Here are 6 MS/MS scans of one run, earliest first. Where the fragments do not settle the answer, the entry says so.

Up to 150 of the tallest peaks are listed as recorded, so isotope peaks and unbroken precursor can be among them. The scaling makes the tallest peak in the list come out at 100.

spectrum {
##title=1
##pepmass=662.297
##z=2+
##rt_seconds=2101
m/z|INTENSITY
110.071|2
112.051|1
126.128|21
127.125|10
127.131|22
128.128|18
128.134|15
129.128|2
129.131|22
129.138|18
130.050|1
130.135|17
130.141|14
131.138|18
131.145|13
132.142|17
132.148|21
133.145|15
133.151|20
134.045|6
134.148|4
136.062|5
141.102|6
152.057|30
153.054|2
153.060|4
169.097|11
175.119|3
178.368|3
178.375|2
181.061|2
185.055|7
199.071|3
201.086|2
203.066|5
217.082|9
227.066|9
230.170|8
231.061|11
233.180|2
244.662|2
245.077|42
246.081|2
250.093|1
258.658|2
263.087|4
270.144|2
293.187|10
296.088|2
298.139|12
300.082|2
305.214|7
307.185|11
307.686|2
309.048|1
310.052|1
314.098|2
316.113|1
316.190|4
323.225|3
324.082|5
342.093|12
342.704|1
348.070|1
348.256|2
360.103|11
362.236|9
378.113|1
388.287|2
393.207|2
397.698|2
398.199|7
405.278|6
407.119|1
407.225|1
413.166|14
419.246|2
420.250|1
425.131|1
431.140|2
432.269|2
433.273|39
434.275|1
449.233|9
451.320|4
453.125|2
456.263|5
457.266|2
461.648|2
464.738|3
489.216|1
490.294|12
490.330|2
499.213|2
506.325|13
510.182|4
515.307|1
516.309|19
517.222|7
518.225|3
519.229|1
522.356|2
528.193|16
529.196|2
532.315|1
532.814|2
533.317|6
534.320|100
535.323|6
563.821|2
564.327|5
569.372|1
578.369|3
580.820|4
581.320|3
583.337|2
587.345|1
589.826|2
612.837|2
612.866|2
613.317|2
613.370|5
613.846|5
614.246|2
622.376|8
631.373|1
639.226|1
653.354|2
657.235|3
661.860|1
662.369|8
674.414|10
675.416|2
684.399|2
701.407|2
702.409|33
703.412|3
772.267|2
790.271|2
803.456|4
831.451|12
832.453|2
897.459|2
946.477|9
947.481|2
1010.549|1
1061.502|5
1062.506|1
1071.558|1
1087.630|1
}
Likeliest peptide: [TMTpro]-GATPAEDDED
P(correct): 99%
Chemical formula: C47[13C]7H83N11[15N]2O25 | Precursor neutral mass: 1322.579 Da
Assigned peaks: [(126.13, "reporter ion"), (127.13, "reporter ion"), (127.13, "reporter ion"), (128.13, "reporter ion"), (128.13, "reporter ion"), (129.13, "reporter ion"), (129.13, "reporter ion"), (129.14, "reporter ion"), (130.14, "reporter ion"), (130.14, "reporter ion"), (131.14, "reporter ion"), (131.15, "reporter ion"), (132.14, "reporter ion"), (132.15, "reporter ion"), (133.15, "reporter ion"), (133.15, "reporter ion"), (134.15, "reporter ion"), (141.10, "internal-PA-CO"), (169.10, "internal-PA"), (201.09, "internal-AE"), (203.07, "internal-DD-CO"), (231.06, "internal-DD"), (245.08, "y2-H2O"), (246.08, "y2-H2O isotope"), (263.09, "y2"), (270.14, "internal-ATP"), (298.14, "internal-PAE"), (305.21, "whole tag"), (316.11, "internal-AED"), (360.10, "y3-H2O"), (362.24, "b1"), (378.11, "y3"), (405.28, "a2"), (413.17, "internal-PAED"), (431.14, "internal-AEDD"), (433.27, "b2"), (434.28, "b2 isotope"), (506.33, "a3"), (516.31, "b3-H2O"), (528.19, "internal-PAEDD"), (529.20, "internal-PAEDD isotope"), (534.32, "b3"), (535.32, "b3 isotope"), (631.37, "b4"), (657.24, "internal-PAEDDE"), (674.41, "a5"), (675.42, "a5 isotope"), (684.40, "b5-H2O"), (702.41, "b5"), (703.41, "b5 isotope"), (772.27, "y7-H2O"), (790.27, "y7"), (803.46, "a6"), (831.45, "b6"), (832.45, "b6 isotope"), (946.48, "b7"), (947.48, "b7 isotope"), (1061.50, "b8"), (1062.51, "b8 isotope")]

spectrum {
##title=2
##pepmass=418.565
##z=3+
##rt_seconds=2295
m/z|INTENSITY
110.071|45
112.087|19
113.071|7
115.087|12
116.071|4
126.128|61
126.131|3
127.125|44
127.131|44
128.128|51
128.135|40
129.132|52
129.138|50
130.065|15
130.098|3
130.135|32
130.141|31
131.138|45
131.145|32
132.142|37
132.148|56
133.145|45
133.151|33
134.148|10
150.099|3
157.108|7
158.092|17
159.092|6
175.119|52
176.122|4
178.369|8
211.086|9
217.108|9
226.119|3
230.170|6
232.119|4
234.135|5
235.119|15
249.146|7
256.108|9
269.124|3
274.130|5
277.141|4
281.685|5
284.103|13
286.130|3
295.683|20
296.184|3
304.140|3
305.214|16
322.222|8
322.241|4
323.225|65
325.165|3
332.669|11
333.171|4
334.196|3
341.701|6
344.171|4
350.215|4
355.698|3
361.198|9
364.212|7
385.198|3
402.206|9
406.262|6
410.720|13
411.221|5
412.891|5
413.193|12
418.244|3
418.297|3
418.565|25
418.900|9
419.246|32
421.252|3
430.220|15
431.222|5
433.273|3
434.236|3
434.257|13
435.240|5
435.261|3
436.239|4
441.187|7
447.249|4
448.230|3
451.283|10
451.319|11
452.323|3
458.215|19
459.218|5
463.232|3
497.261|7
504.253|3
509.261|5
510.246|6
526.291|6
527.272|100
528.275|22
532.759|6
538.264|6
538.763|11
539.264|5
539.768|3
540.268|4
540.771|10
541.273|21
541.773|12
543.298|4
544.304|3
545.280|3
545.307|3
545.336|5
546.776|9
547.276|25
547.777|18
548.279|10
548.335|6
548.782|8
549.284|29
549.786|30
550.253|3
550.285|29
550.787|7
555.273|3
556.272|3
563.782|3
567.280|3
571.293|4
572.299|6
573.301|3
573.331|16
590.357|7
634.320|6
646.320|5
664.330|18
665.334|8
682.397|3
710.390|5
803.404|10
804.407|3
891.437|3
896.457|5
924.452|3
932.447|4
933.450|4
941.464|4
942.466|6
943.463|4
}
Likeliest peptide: [TMTpro]-ERHPS[Dehydrated]WR
P(correct): 90%
Chemical formula: C50[13C]7H85N17[15N]2O13 | Precursor neutral mass: 1252.673 Da
Assigned peaks: [(110.07, "Imm-H"), (112.09, "Imm-R-NH3"), (126.13, "reporter ion"), (126.13, "reporter ion"), (127.13, "reporter ion"), (127.13, "reporter ion"), (128.13, "reporter ion"), (128.14, "reporter ion"), (129.13, "reporter ion"), (129.14, "reporter ion"), (130.14, "reporter ion"), (130.14, "reporter ion"), (131.14, "reporter ion"), (131.15, "reporter ion"), (132.14, "reporter ion"), (132.15, "reporter ion"), (133.15, "reporter ion"), (133.15, "reporter ion"), (134.15, "reporter ion"), (157.11, "y1-H2O"), (158.09, "y1-NH3"), (159.09, "Imm-W"), (175.12, "y1"), (176.12, "y1 isotope"), (235.12, "internal-HP"), (256.11, "internal-S[Dehydrated]W"), (286.13, "internal-HPS[Dehydrated]-H2O"), (295.68, "b2++"), (296.18, "b2++ isotope"), (304.14, "internal-HPS[Dehydrated]"), (305.21, "whole tag"), (332.67, "y5++"), (333.17, "y5++ isotope"), (344.17, "y2-NH3"), (355.70, "b3-NH3++"), (361.20, "y2"), (364.21, "b3++"), (402.21, "y6-NH3++"), (406.26, "a1"), (410.72, "y6++"), (411.22, "y6++ isotope"), (412.89, "precursor-NH3+++"), (413.19, "y3-NH3"), (418.57, "precursor+++"), (418.90, "precursor+++ isotope"), (430.22, "y3"), (431.22, "y3 isotope"), (434.26, "b1"), (435.26, "b1 isotope"), (447.25, "b5++"), (509.26, "y4-H2O"), (510.25, "y4-NH3"), (527.27, "y4"), (528.28, "y4 isotope"), (573.33, "b2-NH3"), (590.36, "b2"), (646.32, "y5-H2O"), (664.33, "y5"), (665.33, "y5 isotope"), (710.39, "b3-NH3"), (803.40, "y6-NH3"), (804.41, "y6-NH3 isotope")]

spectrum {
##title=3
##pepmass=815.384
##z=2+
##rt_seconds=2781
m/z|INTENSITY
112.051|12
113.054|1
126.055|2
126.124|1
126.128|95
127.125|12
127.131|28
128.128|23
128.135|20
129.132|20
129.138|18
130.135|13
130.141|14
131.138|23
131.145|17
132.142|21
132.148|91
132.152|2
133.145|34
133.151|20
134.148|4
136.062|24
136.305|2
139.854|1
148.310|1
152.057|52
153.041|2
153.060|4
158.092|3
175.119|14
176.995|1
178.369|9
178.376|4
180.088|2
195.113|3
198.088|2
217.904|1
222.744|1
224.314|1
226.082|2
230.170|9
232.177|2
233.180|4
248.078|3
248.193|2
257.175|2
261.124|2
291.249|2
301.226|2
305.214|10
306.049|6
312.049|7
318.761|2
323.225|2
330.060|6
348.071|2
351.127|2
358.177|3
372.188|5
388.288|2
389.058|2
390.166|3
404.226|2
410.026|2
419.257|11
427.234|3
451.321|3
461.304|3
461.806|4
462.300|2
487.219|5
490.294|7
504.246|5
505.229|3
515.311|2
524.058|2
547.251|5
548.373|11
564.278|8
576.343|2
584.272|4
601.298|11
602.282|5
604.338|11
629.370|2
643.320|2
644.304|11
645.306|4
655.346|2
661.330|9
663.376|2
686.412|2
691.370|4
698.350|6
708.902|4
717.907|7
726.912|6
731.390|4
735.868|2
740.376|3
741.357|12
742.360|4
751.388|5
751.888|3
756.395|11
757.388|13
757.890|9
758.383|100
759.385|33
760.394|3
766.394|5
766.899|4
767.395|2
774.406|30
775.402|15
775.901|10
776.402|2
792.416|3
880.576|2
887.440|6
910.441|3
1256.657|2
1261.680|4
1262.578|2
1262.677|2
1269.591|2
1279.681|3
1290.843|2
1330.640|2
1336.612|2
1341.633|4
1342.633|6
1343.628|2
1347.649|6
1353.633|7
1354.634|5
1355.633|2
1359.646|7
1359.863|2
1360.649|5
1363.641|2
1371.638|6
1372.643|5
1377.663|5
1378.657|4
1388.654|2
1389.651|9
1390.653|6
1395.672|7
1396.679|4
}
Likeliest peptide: [TMTpro]-NANST[Phospho]PPPYER
P(correct): 98%
Chemical formula: C61[13C]7H106N17[15N]2O25P | Precursor neutral mass: 1628.753 Da
Assigned peaks: [(126.12, "reporter ion"), (126.13, "reporter ion"), (127.13, "reporter ion"), (127.13, "reporter ion"), (128.13, "reporter ion"), (128.14, "reporter ion"), (129.13, "reporter ion"), (129.14, "reporter ion"), (130.14, "reporter ion"), (130.14, "reporter ion"), (131.14, "reporter ion"), (131.15, "reporter ion"), (132.14, "reporter ion"), (132.15, "reporter ion"), (132.15, "reporter ion"), (133.15, "reporter ion"), (133.15, "reporter ion"), (134.15, "reporter ion"), (158.09, "y1-NH3"), (175.12, "y1"), (305.21, "whole tag"), (358.18, "internal-PPY"), (390.17, "internal-PYE"), (419.26, "b1"), (462.30, "a2"), (487.22, "internal-PPYE"), (490.29, "b2"), (547.25, "y4-NH3"), (564.28, "y4"), (576.34, "a3"), (584.27, "internal-PPPYE"), (604.34, "b3"), (643.32, "y5-H2O"), (644.30, "y5-NH3"), (645.31, "y5-NH3 isotope"), (661.33, "y5"), (663.38, "a4"), (691.37, "b4"), (740.38, "y6-H2O"), (741.36, "y6-NH3"), (742.36, "y6-NH3 isotope"), (758.38, "y6"), (759.39, "y6 isotope"), (760.39, "y6 2nd isotope"), (766.39, "precursor-H3PO4++"), (766.90, "precursor-H3PO4++ isotope"), (767.40, "precursor-H3PO4++ 2nd isotope"), (774.41, "b5-H3PO4")]

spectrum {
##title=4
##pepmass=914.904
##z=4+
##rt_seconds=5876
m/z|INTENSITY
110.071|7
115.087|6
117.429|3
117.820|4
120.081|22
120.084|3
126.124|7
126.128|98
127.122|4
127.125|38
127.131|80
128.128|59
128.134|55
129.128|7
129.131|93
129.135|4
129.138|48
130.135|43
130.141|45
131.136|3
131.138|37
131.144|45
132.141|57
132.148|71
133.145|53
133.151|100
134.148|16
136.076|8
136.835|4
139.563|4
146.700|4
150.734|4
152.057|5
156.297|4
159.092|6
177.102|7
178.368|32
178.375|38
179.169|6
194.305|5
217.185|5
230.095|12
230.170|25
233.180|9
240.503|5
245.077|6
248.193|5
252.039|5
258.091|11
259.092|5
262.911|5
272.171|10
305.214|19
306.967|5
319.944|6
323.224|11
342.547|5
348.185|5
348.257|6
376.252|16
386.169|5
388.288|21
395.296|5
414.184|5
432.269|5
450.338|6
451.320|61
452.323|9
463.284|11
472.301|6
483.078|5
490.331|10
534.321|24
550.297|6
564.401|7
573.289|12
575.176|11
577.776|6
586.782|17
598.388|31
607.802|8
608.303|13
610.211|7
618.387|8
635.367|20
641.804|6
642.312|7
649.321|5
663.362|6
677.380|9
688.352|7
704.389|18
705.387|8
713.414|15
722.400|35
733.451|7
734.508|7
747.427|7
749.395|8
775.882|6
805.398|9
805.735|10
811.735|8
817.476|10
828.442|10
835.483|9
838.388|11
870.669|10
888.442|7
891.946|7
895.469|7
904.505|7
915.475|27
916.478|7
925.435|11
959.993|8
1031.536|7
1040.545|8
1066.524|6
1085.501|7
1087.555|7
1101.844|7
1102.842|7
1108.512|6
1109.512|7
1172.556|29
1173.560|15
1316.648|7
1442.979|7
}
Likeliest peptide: [TMTpro]-ASATSLS[Phospho]GS[Phospho]DS[Phospho]ETEGK[TMTpro]QPC[Carbamidomethyl]SDDFK[TMTpro]
P(correct): 50%
Close rivals: [TMTpro]-ASATSLSGS[Phospho]DS[Phospho]ET[Phospho]EGK[TMTpro]QPC[Carbamidomethyl]SDDFK[TMTpro] (prob. 15%); [TMTpro]-ASATSLS[Phospho]GS[Phospho]DSET[Phospho]EGK[TMTpro]QPC[Carbamidomethyl]SDDFK[TMTpro] (prob. 15%); [TMTpro]-ASATSLS[Phospho]GSDS[Phospho]ET[Phospho]EGK[TMTpro]QPC[Carbamidomethyl]SDDFK[TMTpro] (prob. 10%)
These differ only in where the modification sits.
Precursor neutral mass: 3655.587 Da
Assigned peaks (first sequence): [(120.08, "Imm-F"), (126.12, "reporter ion"), (126.13, "reporter ion"), (127.12, "reporter ion"), (127.13, "reporter ion"), (127.13, "reporter ion"), (128.13, "reporter ion"), (128.13, "reporter ion"), (129.13, "reporter ion"), (129.13, "reporter ion"), (129.14, "reporter ion"), (129.14, "reporter ion"), (130.14, "reporter ion"), (130.14, "reporter ion"), (131.14, "reporter ion"), (131.14, "reporter ion"), (131.14, "reporter ion"), (132.14, "reporter ion"), (132.15, "reporter ion"), (133.15, "reporter ion"), (133.15, "reporter ion"), (134.15, "reporter ion"), (305.21, "whole tag"), (348.26, "a1"), (376.25, "b1"), (451.32, "y1"), (452.32, "y1 isotope"), (463.28, "b2"), (534.32, "b3"), (575.18, "internal-PC[Carbamidomethyl]SDD"), (577.78, "y7-H2O++"), (586.78, "y7++"), (598.39, "y2"), (618.39, "internal-GK[TMTpro]Q"), (635.37, "b4"), (641.80, "y8-H2O++"), (642.31, "y8-H2O++ isotope"), (704.39, "b5-H2O"), (705.39, "b5-H2O isotope"), (713.41, "y3"), (722.40, "b5"), (747.43, "internal-EGK[TMTpro]Q"), (817.48, "b6-H2O"), (828.44, "y4"), (835.48, "b6"), (895.47, "y10++"), (904.51, "b7-H3PO4"), (959.99, "y11++"), (1066.52, "y13-NH3++"), (1172.56, "y7"), (1173.56, "y7 isotope")]

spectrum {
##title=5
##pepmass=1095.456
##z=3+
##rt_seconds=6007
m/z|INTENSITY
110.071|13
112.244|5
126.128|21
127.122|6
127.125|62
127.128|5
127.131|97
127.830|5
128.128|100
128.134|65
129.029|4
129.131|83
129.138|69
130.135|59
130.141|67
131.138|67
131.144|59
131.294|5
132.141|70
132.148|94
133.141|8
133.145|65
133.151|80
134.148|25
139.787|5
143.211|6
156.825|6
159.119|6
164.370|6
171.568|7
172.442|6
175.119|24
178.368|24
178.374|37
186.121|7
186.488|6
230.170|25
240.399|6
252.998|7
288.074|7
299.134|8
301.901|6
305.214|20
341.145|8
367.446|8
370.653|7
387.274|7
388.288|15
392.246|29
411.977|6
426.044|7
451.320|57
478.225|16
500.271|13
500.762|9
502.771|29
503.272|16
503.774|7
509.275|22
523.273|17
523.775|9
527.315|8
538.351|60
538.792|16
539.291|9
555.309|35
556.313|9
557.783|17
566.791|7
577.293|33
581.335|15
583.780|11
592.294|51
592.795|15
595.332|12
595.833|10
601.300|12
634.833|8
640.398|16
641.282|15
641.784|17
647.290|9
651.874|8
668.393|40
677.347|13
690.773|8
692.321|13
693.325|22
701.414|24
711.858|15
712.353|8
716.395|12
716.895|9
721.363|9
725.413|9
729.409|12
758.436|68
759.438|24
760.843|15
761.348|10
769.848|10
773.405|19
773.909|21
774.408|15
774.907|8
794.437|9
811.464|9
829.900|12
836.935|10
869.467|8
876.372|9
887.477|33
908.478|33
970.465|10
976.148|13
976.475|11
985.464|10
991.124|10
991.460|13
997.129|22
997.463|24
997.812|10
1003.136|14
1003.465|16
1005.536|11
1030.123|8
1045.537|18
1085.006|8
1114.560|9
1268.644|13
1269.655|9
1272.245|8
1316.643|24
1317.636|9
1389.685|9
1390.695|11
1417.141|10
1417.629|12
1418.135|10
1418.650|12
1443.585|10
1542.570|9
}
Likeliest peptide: [TMTpro]-SYIGS[Phospho]NHS[Phospho]SLGSM[Oxidation]S[Phospho]PSNMEGYSK[TMTpro]
P(correct): 30%
Close rivals: [TMTpro]-SYIGS[Phospho]NHSS[Phospho]LGSM[Oxidation]S[Phospho]PSNMEGYSK[TMTpro] (prob. 25%); [TMTpro]-SYIGS[Phospho]NHSSLGS[Phospho]M[Oxidation]S[Phospho]PSNMEGYSK[TMTpro] (prob. 20%); [TMTpro]-SYIGS[Phospho]NHS[Phospho]S[Phospho]LGSM[Oxidation]SPSNMEGYSK[TMTpro] (prob. 5%)
These differ only in where the modification sits.
Precursor neutral mass: 3283.346 Da
Assigned peaks (first sequence): [(110.07, "Imm-H"), (126.13, "reporter ion"), (127.12, "reporter ion"), (127.13, "reporter ion"), (127.13, "reporter ion"), (127.13, "reporter ion"), (128.13, "reporter ion"), (128.13, "reporter ion"), (129.13, "reporter ion"), (129.14, "reporter ion"), (130.14, "reporter ion"), (130.14, "reporter ion"), (131.14, "reporter ion"), (131.14, "reporter ion"), (132.14, "reporter ion"), (132.15, "reporter ion"), (133.14, "reporter ion"), (133.15, "reporter ion"), (133.15, "reporter ion"), (134.15, "reporter ion"), (299.13, "internal-PSN"), (305.21, "whole tag"), (392.25, "b1"), (451.32, "y1"), (500.76, "y6-H2O++"), (523.27, "b7-H3PO4++"), (523.78, "b7-H3PO4++ isotope"), (527.32, "a2"), (538.35, "y2"), (555.31, "b2"), (556.31, "b2 isotope"), (557.78, "y7-H2O++"), (601.30, "y8-H2O++"), (640.40, "a3"), (668.39, "b3"), (701.41, "y3"), (725.41, "b4"), (758.44, "y4"), (759.44, "y4 isotope"), (794.44, "b5-H3PO4"), (869.47, "y5-H2O"), (887.48, "y5"), (908.48, "b6-H3PO4"), (1045.54, "b7-H3PO4"), (1114.56, "y7-H2O"), (1316.64, "y9"), (1317.64, "y9 isotope")]

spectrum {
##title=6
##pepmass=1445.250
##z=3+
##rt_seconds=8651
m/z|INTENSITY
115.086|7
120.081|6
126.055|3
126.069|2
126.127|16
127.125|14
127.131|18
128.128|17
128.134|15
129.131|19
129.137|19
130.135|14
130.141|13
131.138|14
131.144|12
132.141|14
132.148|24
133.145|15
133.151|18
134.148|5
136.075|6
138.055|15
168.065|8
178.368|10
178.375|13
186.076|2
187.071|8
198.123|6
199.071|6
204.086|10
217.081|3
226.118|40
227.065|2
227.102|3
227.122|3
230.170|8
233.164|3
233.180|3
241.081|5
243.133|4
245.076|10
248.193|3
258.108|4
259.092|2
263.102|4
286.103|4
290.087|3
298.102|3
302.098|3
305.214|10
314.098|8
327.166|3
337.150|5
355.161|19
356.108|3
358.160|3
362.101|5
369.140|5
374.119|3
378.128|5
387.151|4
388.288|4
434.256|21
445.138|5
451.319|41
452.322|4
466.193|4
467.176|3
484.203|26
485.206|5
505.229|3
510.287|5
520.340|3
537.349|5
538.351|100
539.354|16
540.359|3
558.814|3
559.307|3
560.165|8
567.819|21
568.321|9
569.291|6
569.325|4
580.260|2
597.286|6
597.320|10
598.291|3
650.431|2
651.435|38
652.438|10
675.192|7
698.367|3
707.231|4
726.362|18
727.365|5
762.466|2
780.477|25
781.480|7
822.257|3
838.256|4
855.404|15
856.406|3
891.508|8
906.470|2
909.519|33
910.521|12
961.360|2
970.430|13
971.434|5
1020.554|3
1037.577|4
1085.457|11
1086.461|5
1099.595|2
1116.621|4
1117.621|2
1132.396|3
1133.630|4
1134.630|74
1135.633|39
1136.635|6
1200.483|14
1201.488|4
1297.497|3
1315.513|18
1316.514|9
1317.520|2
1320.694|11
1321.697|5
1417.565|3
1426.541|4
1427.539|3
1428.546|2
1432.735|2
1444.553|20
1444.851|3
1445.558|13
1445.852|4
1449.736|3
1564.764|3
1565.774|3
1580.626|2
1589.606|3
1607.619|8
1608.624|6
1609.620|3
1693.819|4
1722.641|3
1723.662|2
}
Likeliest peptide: [TMTpro]-EYEEDDDDEYDS[Phospho]EMDDFIEDEGEPQEEISK[TMTpro] isolated at M+1
P(correct): 99%
Chemical formula: C166[13C]14H261N34[15N]4O81PS | Precursor neutral mass: 4332.728 Da (M+1 peak)
Assigned peaks: [(120.08, "Imm-F"), (126.13, "reporter ion"), (127.13, "reporter ion"), (127.13, "reporter ion"), (128.13, "reporter ion"), (128.13, "reporter ion"), (129.13, "reporter ion"), (129.14, "reporter ion"), (130.14, "reporter ion"), (130.14, "reporter ion"), (131.14, "reporter ion"), (131.14, "reporter ion"), (132.14, "reporter ion"), (132.15, "reporter ion"), (133.15, "reporter ion"), (133.15, "reporter ion"), (134.15, "reporter ion"), (136.08, "Imm-Y"), (187.07, "internal-EG"), (198.12, "internal-PQ-CO"), (217.08, "internal-ED-CO"), (226.12, "internal-PQ"), (227.07, "internal-ED-H2O"), (227.10, "internal-EP"), (227.12, "internal-PQ isotope"), (241.08, "internal-EE-H2O"), (243.13, "internal-IE"), (245.08, "internal-ED"), (258.11, "internal-QE"), (259.09, "internal-EE"), (263.10, "internal-DF"), (302.10, "internal-DEG"), (305.21, "whole tag"), (337.15, "internal-EPQ-H2O"), (355.16, "internal-EPQ"), (356.11, "internal-EED-H2O"), (358.16, "internal-IED"), (362.10, "internal-MDD"), (369.14, "internal-QEE-H2O"), (374.12, "internal-EED"), (378.13, "internal-DDF"), (387.15, "internal-QEE"), (434.26, "b1"), (451.32, "y1"), (452.32, "y1 isotope"), (484.20, "internal-EPQE"), (485.21, "internal-EPQE isotope"), (505.23, "internal-DFIE"), (510.29, "y6-H2O++"), (520.34, "y2-H2O"), (538.35, "y2"), (539.35, "y2 isotope"), (540.36, "y2 2nd isotope"), (558.81, "y7-H2O++"), (559.31, "y7-NH3++"), (567.82, "y7++"), (568.32, "y7++ isotope"), (597.29, "internal-PQEEI"), (597.32, "b2"), (598.29, "internal-PQEEI isotope"), (651.44, "y3"), (652.44, "y3 isotope"), (698.37, "a3"), (726.36, "b3"), (727.37, "b3 isotope"), (762.47, "y4-H2O"), (780.48, "y4"), (781.48, "y4 isotope"), (855.40, "b4"), (856.41, "b4 isotope"), (891.51, "y5-H2O"), (909.52, "y5"), (910.52, "y5 isotope"), (970.43, "b5"), (971.43, "b5 isotope"), (1020.55, "y6-NH3"), (1037.58, "y6"), (1085.46, "b6"), (1086.46, "b6 isotope"), (1116.62, "y7-H2O"), (1117.62, "y7-H2O isotope"), (1134.63, "y7"), (1135.63, "y7 isotope"), (1136.64, "y7 2nd isotope"), (1200.48, "b7"), (1201.49, "b7 isotope"), (1297.50, "b8-H2O"), (1315.51, "b8"), (1316.51, "b8 isotope"), (1317.52, "b8 2nd isotope"), (1320.69, "y9"), (1321.70, "y9 isotope"), (1426.54, "b9-H2O"), (1427.54, "b9-H2O isotope"), (1428.55, "b9-H2O 2nd isotope"), (1449.74, "y10"), (1564.76, "y11"), (1565.77, "y11 isotope"), (1589.61, "b10-H2O"), (1607.62, "b10"), (1608.62, "b10 isotope"), (1609.62, "b10 2nd isotope"), (1693.82, "y12"), (1722.64, "b11")]

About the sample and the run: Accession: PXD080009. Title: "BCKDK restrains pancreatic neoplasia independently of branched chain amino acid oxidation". Species: Mus musculus. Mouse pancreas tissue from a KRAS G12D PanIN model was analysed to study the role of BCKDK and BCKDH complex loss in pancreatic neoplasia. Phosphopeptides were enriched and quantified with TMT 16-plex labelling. Experimental condition: material: pancreas tissue; extract: phosphopeptide enrichment (Fe-NTA). The digestion used trypsin. Instrument: Orbitrap Fusion Lumos (fragmentation by HCD).